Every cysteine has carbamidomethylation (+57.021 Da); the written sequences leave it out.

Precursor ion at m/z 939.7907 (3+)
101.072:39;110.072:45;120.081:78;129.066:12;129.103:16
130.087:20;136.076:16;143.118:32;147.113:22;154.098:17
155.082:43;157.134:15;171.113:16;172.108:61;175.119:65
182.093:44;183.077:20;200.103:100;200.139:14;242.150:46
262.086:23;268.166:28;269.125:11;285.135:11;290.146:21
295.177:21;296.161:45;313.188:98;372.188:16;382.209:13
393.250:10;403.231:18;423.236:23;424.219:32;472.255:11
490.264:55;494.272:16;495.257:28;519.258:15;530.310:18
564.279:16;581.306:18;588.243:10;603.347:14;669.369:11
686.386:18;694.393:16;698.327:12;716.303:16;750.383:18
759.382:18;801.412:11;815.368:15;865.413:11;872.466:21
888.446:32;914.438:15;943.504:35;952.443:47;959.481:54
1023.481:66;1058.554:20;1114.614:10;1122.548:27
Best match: QAIQASIK(+114.04)EFGFNM(+15.99)VASDM(+15.99)ISLDR
How sure: 99%
Other possibilities: none
Calculated monoisotopic mass: 2816.3473 Da | Precursor mass error: +1.0 ppm | Explained intensity: 72% | Backbone bonds with an ion: 12 of 23 | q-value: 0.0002 | Protein: N-acetylgalactosaminyltransferase 7 (GALNT7, Q86SF2) | Organism: Homo sapiens | Precursor neutral mass: 2816.350 Da
Interpreted peaks: a1 101.072; imm F 120.081; internal VA-CO 143.118; internal VA 171.113; a2 172.108; y1 175.119; b2-H2O 182.093; b2-NH3 183.077; b2 200.103; internal IQ 242.150; internal NM(+15.99) 262.086; y2 290.146; b3-H2O 295.177; b3-NH3 296.161; b3 313.188; internal K(+114.04)E 372.188; y3 403.231; b4-H2O 423.236; b4-NH3 424.219; y4-H2O 472.255; y4 490.264; b5-H2O 494.272; b5-NH3 495.257; internal K(+114.04)EF 519.258; b6-H2O 581.306; y5 603.347; y6-CH4SO 686.386; b7-H2O 694.393; y6 750.383; y7-CH4SO 801.412; y7 865.413; y8-CH4SO 888.446; y8 952.443; y9-CH4SO 959.481; y9 1023.481; y10-CH4SO 1058.554; y10 1122.548

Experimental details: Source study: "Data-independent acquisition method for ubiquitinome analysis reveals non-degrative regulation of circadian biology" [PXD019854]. The sample was obtained from Homo sapiens. Conditions of this sample: strain: U2OS; material: cells; treatment: MG132 (proteasome inhibitor); dose: 10 µM; time: 4 h; medium: DMEM with 10% fetal bovine serum; extract: diGly (K-ε-GG) antibody enrichment; fraction: pool P1. Cleaved with trypsin. MS2 spectra: HCD, acquired on Q Exactive.